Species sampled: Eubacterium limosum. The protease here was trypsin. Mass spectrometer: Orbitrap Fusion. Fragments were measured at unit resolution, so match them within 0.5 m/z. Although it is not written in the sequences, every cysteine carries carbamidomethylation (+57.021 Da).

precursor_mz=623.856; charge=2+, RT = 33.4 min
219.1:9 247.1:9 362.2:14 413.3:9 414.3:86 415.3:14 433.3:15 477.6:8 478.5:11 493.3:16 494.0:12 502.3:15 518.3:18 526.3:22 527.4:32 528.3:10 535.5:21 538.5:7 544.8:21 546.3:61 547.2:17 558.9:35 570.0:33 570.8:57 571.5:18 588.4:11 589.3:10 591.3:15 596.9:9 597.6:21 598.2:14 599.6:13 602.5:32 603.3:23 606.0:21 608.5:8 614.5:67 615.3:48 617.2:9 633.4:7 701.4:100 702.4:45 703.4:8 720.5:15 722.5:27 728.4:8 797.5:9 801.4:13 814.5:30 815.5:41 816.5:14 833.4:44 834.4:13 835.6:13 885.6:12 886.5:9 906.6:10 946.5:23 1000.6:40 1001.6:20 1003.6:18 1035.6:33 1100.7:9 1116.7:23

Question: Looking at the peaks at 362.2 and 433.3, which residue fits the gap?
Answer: For a gap of 71.1, the match is alanine (A), with residue mass 71.0.

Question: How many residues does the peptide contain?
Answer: The peptide has 12 residues.

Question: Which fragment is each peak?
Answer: 414.3 = y(4); 527.4 = y(5) +L; 614.5 = y(6) +S; 701.4 = y(7) +S; 814.5 = y(8) +L; 885.6 = y(9) +A; 1000.6 = y(10) +D; 247.1 = b(2) +VF; 362.2 = b(3) +D; 433.3 = b(4) +A; 546.3 = b(5) +L; 633.4 = b(6) +S; 720.5 = b(7) +S; 833.4 = b(8) +L; 1100.7 = b(11) +PGL; 797.5 = y(8)-NH3; 815.5 = b(8)-H2O; 219.1 = a(2); 518.3 = a(5); 547.2 = b(5) M+1; 702.4 = y(7) M+1; 816.5 = b(8)-H2O M+1; 834.4 = b(8) M+1; 1001.6 = y(10) M+1

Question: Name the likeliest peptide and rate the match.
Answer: VFDALSSLPGLK
Estimated probability: 99%
Alternatives: none found

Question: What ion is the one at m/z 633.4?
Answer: m/z 633.4 is identified as b(6), representing the first 6 residues (VFDALS), charge 1+.

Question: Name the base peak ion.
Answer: Identity of m/z 701.4: y(7) - the last 7 residues (SSLPGLK), charge 1+.

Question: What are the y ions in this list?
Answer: y4, y5, y6, y7, y8, y9 and y10.